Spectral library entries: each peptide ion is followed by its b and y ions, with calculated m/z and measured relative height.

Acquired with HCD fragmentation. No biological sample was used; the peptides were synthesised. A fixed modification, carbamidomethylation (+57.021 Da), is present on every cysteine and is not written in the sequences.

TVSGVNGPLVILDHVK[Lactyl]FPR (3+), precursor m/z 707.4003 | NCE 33
1196.679 : 100.00 (y9)
1083.595 : 66.65 (y8)
201.123 : 53.81 (b2)
855.484 : 53.71 (y6)
970.510 : 46.14 (y7)
781.956 : 37.96 (y13²⁺)
753.446 : 34.28 (y12²⁺)
838.978 : 29.35 (y14²⁺)
619.356 : 27.59 (y4)
1295.747 : 27.42 (y10)
419.240 : 22.02 (y3)
960.539 : 21.96 (y17²⁺)
272.172 : 20.15 (y2)
718.425 : 19.13 (y5)
648.377 : 14.53 (y10²⁺)
598.843 : 11.37 (y9²⁺)
1505.884 : 11.28 (y12)
345.177 : 10.35 (b4)
917.023 : 7.83 (y16²⁺)
175.119 : 7.64 (y1)
288.155 : 7.45 (b3)
1562.905 : 7.15 (y13)
542.301 : 6.92 (y8²⁺)
1408.831 : 6.76 (y11)
428.245 : 4.24 (y6²⁺)
888.512 : 4.24 (y15²⁺)
704.919 : 3.99 (y11²⁺)
485.759 : 2.76 (y7²⁺)
1676.948 : 2.48 (y14)
1501.837 : 2.48 (b15)
444.245 : 2.30 (b5)

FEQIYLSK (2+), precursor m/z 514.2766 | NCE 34
234.145 : 100.00 (y2)
510.292 : 94.87 (y4)
751.435 : 74.07 (y6)
347.229 : 62.89 (y3)
277.118 : 55.57 (b2)
623.376 : 48.54 (y5)
880.477 : 48.49 (y7)
147.113 : 44.90 (y1)
405.177 : 28.27 (b3)
518.261 : 3.66 (b4)

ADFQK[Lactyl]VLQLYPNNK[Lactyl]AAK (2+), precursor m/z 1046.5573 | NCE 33
814.442 : 100.00 (y7)
977.505 : 48.27 (y8)
662.314 : 30.32 (b5)
1331.732 : 26.39 (y11)
1090.589 : 19.73 (y9)
761.383 : 13.75 (b6)
462.198 : 13.73 (b4)
1430.800 : 13.04 (y12)
1218.648 : 12.94 (y10)
603.346 : 10.01 (y5)
489.303 : 9.12 (y4)
334.140 : 6.87 (b3)
717.389 : 6.61 (y6)
874.467 : 6.39 (b7)
289.187 : 6.29 (y3)
1115.609 : 5.05 (b9)
218.150 : 4.99 (y2)
147.113 : 3.81 (y1)
1002.525 : 3.35 (b8)
1630.916 : 2.58 (y13)
187.071 : 1.74 (b2)
802.409 : 1.60 (b13²⁺)

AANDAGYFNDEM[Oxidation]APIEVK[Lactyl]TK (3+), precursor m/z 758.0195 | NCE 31
886.524 : 100.00 (y7)
443.766 : 48.49 (y7²⁺)
676.388 : 29.20 (y5)
448.277 : 28.22 (y3)
372.151 : 22.19 (b4)
957.562 : 19.48 (y8)
547.345 : 17.10 (y4)
147.113 : 15.91 (y1)
915.435 : 13.10 (y15²⁺)
479.284 : 11.88 (y8²⁺)
143.081 : 11.82 (b2)
248.160 : 11.49 (y2)
443.188 : 10.36 (b5)
789.472 : 10.21 (y6)
1168.454 : 9.94 (b11)
257.124 : 8.62 (b3)
663.273 : 8.06 (b7)
1104.597 : 6.65 (y9)
810.342 : 4.30 (b8)
1348.667 : 3.54 (y11)
274.176 : 2.31 (y4²⁺)
500.210 : 2.30 (b6)
1386.527 : 1.79 (b13)
924.385 : 1.54 (b9)
395.239 : 1.37 (y6²⁺)
552.802 : 1.23 (y9²⁺)
1609.778 : 0.87 (y13)
1824.775 : 0.80 (b17)
805.393 : 0.49 (y13²⁺)
1315.490 : 0.43 (b12)